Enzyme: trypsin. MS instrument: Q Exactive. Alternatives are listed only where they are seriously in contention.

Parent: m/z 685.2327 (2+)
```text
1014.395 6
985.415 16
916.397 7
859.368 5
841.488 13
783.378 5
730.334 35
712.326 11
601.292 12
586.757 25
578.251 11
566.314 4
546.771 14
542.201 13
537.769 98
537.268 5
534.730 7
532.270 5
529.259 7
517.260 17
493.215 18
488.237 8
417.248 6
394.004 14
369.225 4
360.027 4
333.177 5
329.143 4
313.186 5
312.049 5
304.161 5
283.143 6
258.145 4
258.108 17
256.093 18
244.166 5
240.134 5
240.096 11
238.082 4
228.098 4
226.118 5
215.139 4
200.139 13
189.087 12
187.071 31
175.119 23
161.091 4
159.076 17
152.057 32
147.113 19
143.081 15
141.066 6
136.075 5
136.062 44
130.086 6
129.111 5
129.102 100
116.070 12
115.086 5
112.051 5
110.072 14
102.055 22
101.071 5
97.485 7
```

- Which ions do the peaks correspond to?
  175.119 y1, 304.161 y2, 417.248 y3, 532.270 y4, 1014.395 y8, 189.087 b2, 601.292 y5-H3PO4, 730.334 y6-H3PO4, 859.368 y7-H3PO4, 916.397 y8-H3PO4, 542.201 y9-H3PO4^2+, 258.108 b3-H3PO4, 161.091 a2, 102.055 Imm-E

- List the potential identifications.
  1. STS(ph)GEES(ph)DLER [0.95]